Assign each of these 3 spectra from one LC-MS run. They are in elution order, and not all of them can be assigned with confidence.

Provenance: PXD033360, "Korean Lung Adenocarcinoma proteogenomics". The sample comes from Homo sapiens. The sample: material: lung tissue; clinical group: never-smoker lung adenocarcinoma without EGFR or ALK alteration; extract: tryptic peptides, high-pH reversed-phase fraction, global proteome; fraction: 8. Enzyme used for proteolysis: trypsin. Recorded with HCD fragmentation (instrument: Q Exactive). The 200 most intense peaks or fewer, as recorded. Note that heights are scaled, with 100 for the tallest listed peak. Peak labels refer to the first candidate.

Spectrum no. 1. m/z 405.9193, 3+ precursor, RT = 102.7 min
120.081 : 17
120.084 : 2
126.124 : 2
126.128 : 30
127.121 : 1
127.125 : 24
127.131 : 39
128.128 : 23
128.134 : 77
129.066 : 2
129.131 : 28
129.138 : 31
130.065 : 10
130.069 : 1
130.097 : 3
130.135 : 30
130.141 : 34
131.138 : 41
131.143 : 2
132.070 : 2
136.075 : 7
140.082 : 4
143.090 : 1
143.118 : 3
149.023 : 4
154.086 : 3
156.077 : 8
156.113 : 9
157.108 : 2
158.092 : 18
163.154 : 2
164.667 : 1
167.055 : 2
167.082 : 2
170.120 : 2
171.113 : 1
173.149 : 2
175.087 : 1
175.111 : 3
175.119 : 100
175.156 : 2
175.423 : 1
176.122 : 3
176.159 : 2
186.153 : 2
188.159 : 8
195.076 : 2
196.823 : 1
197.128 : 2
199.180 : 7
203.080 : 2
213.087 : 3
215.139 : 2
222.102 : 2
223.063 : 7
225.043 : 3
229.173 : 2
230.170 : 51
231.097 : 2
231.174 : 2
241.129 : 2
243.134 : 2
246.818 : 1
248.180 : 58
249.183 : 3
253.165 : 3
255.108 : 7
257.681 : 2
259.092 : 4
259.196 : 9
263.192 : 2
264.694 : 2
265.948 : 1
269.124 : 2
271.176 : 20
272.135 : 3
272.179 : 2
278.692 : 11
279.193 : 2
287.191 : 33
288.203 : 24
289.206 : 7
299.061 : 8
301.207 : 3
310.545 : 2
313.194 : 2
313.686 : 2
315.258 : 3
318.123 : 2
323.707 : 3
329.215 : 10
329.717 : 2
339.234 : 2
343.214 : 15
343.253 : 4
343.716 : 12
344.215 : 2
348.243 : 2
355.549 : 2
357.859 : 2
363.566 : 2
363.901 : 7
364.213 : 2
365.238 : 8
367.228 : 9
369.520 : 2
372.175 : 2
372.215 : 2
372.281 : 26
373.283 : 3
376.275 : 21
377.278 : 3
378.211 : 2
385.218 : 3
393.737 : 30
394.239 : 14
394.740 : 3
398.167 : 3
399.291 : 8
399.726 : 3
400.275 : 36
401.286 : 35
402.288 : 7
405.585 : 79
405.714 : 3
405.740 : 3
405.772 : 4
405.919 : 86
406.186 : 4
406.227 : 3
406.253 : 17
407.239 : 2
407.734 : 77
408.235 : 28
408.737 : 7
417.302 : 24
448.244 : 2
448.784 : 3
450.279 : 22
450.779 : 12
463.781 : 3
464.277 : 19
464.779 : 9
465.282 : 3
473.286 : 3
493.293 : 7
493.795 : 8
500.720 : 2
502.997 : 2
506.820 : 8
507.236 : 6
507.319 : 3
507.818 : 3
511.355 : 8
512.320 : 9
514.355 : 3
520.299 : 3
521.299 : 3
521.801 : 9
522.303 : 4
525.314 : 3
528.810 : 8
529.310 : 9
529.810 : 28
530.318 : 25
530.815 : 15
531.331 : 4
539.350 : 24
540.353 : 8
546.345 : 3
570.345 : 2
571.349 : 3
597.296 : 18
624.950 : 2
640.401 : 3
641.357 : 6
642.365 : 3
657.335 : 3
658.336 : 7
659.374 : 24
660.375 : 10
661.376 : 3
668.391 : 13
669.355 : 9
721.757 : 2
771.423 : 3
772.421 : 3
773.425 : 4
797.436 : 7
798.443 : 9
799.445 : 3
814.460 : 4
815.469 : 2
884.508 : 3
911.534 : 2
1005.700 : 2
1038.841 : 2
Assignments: reporter ion = 126.124 | reporter ion = 126.128 | reporter ion = 127.121 | reporter ion = 127.125 | reporter ion = 127.131 | reporter ion = 128.128 | reporter ion = 128.134 | reporter ion = 129.131 | reporter ion = 129.138 | reporter ion = 130.135 | reporter ion = 130.141 | reporter ion = 131.138 | reporter ion = 131.143 | y1-H2O = 157.108 | y1-NH3 = 158.092 | y1 = 175.119 | y1+i = 176.122 | int(EI-CO) = 215.139 | cleaved tag = 230.170 | int(EE-CO) = 231.097 | cleaved tag+i = 231.174 | int(EI) = 243.134 | int(EE) = 259.092 | a1 = 259.196 | y2-NH3 = 271.176 | y2-NH3+i = 272.179 | b3²⁺ = 278.692 | b3²⁺+i = 279.193 | b1 = 287.191 | y2 = 288.203 | y2+i = 289.206 | b4²⁺ = 343.214 | b4²⁺+i = 343.716 | b4²⁺+2i = 344.215 | int(EEI) = 372.175 | a2 = 372.281 | a2+i = 373.283 | y6-NH3²⁺ = 399.726 | b2 = 400.275 | y3 = 401.286 | y3+i = 402.288 | precursor³⁺ = 405.585 | b5²⁺ = 407.734 | b5²⁺+i = 408.235 | b5²⁺+2i = 408.737 | b6²⁺ = 464.277 | b6²⁺+i = 464.779 | b6²⁺+2i = 465.282 | y4-H2O = 512.320 | b3-NH3 = 539.350 | b3-NH3+i = 540.353 | y5-H2O = 641.357 | y5-H2O+i = 642.365 | y5 = 659.374 | y5+i = 660.375 | y5+2i = 661.376 | b4-NH3 = 668.391 | b5-NH3 = 797.436 | y6-NH3 = 798.443 | y6-NH3+i = 799.445 | b5 = 814.460 | b5+i = 815.469 | y7-NH3 = 911.534
Top hit: [+229.1629]-GLREEIIR at M+1 - 50%; [+229.1629]-GLREEILR at M+1 - 50%
The sequence fits with Ile and with Leu.
Measured neutral mass: 1214.736 Da (M+1 peak)

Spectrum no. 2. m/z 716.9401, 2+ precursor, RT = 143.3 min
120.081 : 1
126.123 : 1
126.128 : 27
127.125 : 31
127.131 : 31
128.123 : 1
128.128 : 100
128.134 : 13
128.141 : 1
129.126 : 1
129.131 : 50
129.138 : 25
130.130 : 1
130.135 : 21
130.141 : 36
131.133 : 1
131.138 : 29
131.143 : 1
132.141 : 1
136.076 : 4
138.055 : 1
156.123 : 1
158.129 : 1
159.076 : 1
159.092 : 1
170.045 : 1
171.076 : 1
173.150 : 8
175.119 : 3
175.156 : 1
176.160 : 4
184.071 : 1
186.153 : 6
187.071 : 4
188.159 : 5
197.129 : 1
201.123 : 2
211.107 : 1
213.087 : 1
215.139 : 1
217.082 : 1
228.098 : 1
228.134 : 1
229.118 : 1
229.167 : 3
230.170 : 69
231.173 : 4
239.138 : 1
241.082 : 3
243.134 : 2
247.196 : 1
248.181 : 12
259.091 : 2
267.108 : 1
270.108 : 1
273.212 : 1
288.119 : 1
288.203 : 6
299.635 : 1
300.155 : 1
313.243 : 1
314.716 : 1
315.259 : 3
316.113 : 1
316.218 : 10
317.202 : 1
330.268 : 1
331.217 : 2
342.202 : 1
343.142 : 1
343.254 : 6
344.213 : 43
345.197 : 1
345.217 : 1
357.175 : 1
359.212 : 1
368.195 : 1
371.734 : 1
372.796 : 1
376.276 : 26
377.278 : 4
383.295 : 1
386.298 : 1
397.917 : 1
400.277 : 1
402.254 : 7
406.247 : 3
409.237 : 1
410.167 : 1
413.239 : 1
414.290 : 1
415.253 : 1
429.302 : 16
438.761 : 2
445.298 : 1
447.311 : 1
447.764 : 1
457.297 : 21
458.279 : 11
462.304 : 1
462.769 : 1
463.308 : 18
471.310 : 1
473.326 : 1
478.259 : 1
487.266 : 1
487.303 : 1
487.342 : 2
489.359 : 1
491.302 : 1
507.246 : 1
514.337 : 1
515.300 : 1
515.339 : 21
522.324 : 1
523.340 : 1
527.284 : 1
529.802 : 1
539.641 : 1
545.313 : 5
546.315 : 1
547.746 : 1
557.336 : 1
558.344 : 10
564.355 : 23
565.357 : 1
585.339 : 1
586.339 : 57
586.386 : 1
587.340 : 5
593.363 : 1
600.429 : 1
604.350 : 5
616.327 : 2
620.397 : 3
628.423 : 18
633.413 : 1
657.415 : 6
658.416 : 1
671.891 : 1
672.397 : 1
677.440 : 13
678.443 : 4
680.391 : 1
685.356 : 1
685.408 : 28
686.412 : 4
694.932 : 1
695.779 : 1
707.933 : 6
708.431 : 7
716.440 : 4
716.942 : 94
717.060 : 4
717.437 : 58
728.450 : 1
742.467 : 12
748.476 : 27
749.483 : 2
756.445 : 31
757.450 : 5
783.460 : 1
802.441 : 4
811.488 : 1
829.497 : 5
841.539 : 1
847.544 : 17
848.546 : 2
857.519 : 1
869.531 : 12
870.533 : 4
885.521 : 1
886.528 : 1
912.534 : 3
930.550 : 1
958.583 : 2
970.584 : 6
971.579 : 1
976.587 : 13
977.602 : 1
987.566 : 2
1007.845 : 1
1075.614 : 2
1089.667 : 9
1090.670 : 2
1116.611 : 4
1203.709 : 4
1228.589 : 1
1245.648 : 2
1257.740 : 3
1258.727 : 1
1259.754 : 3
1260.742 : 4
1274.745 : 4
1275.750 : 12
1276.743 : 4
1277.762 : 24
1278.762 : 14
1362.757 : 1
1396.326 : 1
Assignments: reporter ion = 126.123 | reporter ion = 126.128 | reporter ion = 127.125 | reporter ion = 127.131 | reporter ion = 128.123 | reporter ion = 128.128 | reporter ion = 128.134 | reporter ion = 128.141 | reporter ion = 129.126 | reporter ion = 129.131 | reporter ion = 129.138 | reporter ion = 130.130 | reporter ion = 130.135 | reporter ion = 130.141 | reporter ion = 131.133 | reporter ion = 131.138 | reporter ion = 131.143 | reporter ion+i = 132.141 | int(LT-H2O) = 197.129 | int(Q[+0.9840]V-CO) = 201.123 | int(LT) = 215.139 | int(Q[+0.9840]V) = 229.118 | cleaved tag = 230.170 | cleaved tag+i = 231.173 | int(LQ[+0.9840]) = 243.134 | int(Q[+0.9840]VA) = 300.155 | a1 = 316.218 | int(LQ[+0.9840]V) = 342.202 | b1 = 344.213 | b1+i = 345.217 | y1 = 376.276 | y1+i = 377.278 | int(LQ[+0.9840]VA) = 413.239 | a2 = 429.302 | y2-H2O = 445.298 | b2 = 457.297 | y2 = 463.308 | a3 = 558.344 | y3 = 564.355 | y3+i = 565.357 | b3 = 586.339 | b3+i = 587.340 | a4 = 657.415 | a4+i = 658.416 | y4 = 677.440 | y4+i = 678.443 | b4 = 685.408 | b4+i = 686.412 | precursor-H2O²⁺ = 707.933 | precursor-NH3²⁺ = 708.431 | precursor²⁺ = 716.942 | precursor²⁺+i = 717.437 | a5 = 728.450 | y5 = 748.476 | y5+i = 749.483 | b5 = 756.445 | b5+i = 757.450 | a6 = 841.539 | y6 = 847.544 | y6+i = 848.546 | b6 = 869.531 | b6+i = 870.533 | y7-H2O = 958.583 | b7 = 970.584 | b7+i = 971.579 | y7 = 976.587 | y8 = 1089.667 | y8+i = 1090.670
Top hit: [+229.1629]-NLQ[+0.9840]VALTSK[+229.1629] - 99%
Precursor mass error: -3.2 ppm; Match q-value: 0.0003; Measured neutral mass: 1431.866 Da; Residues whose order the peaks leave open: none

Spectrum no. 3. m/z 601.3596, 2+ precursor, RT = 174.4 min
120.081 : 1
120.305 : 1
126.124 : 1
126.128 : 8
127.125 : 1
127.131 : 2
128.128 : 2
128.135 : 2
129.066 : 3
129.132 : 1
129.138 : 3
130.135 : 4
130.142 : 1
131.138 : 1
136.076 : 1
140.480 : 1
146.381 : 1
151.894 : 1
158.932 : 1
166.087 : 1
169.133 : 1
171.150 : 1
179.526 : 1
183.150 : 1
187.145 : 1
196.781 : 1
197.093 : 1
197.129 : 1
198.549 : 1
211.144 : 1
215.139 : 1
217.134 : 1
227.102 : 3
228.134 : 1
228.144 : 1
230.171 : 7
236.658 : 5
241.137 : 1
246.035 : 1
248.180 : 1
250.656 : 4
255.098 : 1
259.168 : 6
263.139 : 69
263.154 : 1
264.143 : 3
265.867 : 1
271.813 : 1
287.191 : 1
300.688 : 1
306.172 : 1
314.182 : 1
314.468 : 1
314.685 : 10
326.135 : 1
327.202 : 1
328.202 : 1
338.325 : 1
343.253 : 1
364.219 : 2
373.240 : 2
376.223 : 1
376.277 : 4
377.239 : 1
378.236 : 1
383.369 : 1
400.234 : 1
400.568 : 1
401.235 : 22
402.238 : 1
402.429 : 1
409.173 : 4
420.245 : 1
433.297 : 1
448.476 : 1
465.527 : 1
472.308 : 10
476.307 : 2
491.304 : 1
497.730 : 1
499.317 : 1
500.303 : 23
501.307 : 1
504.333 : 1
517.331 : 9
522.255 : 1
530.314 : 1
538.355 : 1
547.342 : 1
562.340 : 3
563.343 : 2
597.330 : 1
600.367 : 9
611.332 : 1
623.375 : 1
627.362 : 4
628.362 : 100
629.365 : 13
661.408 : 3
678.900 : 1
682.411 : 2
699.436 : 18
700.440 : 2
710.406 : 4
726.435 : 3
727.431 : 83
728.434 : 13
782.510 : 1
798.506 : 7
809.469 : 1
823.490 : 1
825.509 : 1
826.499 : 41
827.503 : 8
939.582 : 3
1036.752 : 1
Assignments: imm F = 120.081 | reporter ion = 126.124 | reporter ion = 126.128 | reporter ion = 127.125 | reporter ion = 127.131 | reporter ion = 128.128 | reporter ion = 128.135 | reporter ion = 129.132 | reporter ion = 129.138 | reporter ion = 130.135 | reporter ion = 130.142 | reporter ion = 131.138 | y1 = 166.087 | int(IP-CO) = 183.150 | int(IP) = 211.144 | int(VQ) = 228.134 | cleaved tag = 230.171 | y2 = 263.139 | y2+i = 264.143 | b1 = 287.191 | int(VQV) = 327.202 | a2 = 373.240 | y3 = 376.223 | b2 = 401.235 | b2+i = 402.238 | a3 = 472.308 | b3 = 500.303 | b3+i = 501.307 | a4 = 600.367 | b4-NH3 = 611.332 | b4 = 628.362 | b4+i = 629.365 | a5 = 699.436 | a5+i = 700.440 | b5-NH3 = 710.406 | b5 = 727.431 | b5+i = 728.434 | a6 = 798.506 | b6-NH3 = 809.469 | b6 = 826.499 | b6+i = 827.503 | b7 = 939.582
Top hit: [+229.1629]-GNVQVVIPF - 99%
Precursor mass error: -1.9 ppm; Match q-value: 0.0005; Measured neutral mass: 1200.705 Da; Residues whose order the peaks leave open: none